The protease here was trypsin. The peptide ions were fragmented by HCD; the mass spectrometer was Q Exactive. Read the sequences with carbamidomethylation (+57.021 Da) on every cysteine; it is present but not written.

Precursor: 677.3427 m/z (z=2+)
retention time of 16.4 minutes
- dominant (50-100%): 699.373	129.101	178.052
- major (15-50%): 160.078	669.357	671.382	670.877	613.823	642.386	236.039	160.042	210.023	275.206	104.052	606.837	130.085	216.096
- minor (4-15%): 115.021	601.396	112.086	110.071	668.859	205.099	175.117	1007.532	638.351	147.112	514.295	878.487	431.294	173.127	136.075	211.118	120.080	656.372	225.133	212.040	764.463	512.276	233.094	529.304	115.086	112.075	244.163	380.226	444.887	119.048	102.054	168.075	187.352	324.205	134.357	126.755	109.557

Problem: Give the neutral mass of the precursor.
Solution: 1352.671 Da, obtained as 2 × (m/z − 1.00728).

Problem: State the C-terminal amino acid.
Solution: Lysine, written K.

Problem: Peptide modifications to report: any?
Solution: None.

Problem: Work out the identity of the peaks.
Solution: y1 +K 147.11; y2 +K 275.21; y4 +GV 431.29; y6 +GI 601.40; y7 +Y 764.46; y9 +EN 1007.53; b2 +MT 233.09; y1-H2O 129.10; y1-NH3 130.09; a2 205.10; imm E 102.05; imm M 104.05; imm Y 136.08

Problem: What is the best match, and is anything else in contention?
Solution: MTNENYGIGVKK
Estimated confidence: 99%

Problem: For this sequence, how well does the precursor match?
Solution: Theoretical m/z 677.3452; mass error -3.7 ppm.

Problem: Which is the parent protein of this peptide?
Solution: Glutamate binding protein (gluB, O50494), residues 220 to 231.

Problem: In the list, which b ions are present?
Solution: b2.

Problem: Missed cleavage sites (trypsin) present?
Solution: Uncut after K11; total 1.